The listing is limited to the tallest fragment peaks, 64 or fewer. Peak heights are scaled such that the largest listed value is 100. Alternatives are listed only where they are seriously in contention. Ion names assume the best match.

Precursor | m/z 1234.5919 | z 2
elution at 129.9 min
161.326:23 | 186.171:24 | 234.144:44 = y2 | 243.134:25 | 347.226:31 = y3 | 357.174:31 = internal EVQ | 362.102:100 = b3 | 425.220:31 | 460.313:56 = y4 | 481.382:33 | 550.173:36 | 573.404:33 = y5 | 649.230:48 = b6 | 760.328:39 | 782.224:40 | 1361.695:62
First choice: DDMVMGMLSQTSENEVQILLSK (90%)
Mods: none; Share of listed intensity explained: 52%; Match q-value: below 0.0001; Measured neutral mass: 2467.169 Da; Order not fixed by the main ion series: D1-M3, V4-G6, M7-Q17, S21-K22

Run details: This sample is of Staphylococcus aureus origin. Cleavage enzyme: trypsin. Recorded on Orbitrap Fusion Lumos.